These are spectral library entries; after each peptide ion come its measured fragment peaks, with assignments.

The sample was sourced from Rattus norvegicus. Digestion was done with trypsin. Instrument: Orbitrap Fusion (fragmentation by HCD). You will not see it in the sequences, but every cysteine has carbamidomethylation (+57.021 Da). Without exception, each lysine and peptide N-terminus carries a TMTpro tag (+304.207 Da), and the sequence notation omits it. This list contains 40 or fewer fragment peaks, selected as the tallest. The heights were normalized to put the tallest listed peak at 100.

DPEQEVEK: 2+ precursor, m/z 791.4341
173.498  17
173.503  6
230.170  24
232.177  7
233.180  9
305.214  21 cleaved tag
348.256  8
355.161  7 internal PEQ
376.251  10
376.287  8
404.282  23
420.241  100 b1
433.272  21
451.319  27 y1
475.319  19
484.203  8 internal PEQE
489.335  8
546.356  19
560.372  13
580.362  20 y2
583.272  6 internal PEQEV
588.404  13
646.336  10 b3
659.440  24
679.430  17 y3
774.394  7 b4
774.467  15
808.472  10 y4
903.436  14 b5
936.531  6 y5
1002.497  9 b6
1026.506  9
1131.548  7 b7
1162.625  32 y7
1420.721  6
1421.724  10
1424.730  6
1425.737  7
1426.739  10
1427.740  11
Reliability: high

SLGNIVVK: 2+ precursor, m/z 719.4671
173.498  17
175.119  20
230.170  32
233.180  14
258.167  67
272.164  73
305.214  32 cleaved tag
321.698  39
378.240  11
388.251  11
388.288  13
392.246  46 b1
406.262  46
420.220  13
451.320  71 y1
505.330  27 b2
515.326  13
525.310  11
527.801  23
543.321  100
550.388  42 y2
562.351  15 b3
606.299  13
614.393  12
642.389  31
649.456  30 y3
676.394  50 b4
761.483  15 a5
769.362  15
789.478  47 b5
888.546  42 b6
900.402  14
933.604  12 y6
971.439  16
987.614  25 b7
1159.500  14
1277.790  25
1280.801  17
1281.804  22
1282.808  28
Reliability: high